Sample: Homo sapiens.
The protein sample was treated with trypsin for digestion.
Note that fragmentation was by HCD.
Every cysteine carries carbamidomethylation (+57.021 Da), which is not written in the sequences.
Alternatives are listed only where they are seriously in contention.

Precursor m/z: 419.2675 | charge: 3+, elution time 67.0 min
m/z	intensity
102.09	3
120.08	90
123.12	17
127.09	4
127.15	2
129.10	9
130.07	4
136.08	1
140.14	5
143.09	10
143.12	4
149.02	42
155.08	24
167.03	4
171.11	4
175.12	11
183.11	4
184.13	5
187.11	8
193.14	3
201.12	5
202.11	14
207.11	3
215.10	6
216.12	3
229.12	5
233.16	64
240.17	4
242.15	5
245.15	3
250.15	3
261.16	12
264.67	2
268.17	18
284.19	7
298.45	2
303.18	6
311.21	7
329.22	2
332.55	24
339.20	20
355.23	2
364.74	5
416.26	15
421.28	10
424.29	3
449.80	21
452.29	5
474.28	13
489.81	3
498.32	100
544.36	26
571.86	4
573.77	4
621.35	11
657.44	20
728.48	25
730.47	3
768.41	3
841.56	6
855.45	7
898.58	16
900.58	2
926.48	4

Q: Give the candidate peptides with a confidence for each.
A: {"LFPGLAIKIQR": 0.99}

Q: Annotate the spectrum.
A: 120.08 (imm(F)), 127.09 (internal PG-CO), 143.12 (internal GL-CO), 155.08 (internal PG), 171.11 (internal GL), 175.12 (y_1+), 233.16 (a_2+), 242.15 (internal IQ), 261.16 (b_2+), 268.17 (internal PGL), 303.18 (y_2+), 329.22 (y_5++), 332.55 (y_9+++), 339.20 (internal PGLA), 355.23 (internal GLAI), 364.74 (y_6++), 416.26 (y_3+), 421.28 (y_7++), 449.80 (y_8++), 452.29 (internal PGLAI), 489.81 (y_9-NH3++), 498.32 (y_9++), 544.36 (y_4+), 571.86 (y_10++), 657.44 (y_5+), 728.48 (y_6+), 841.56 (y_7+), 898.58 (y_8+)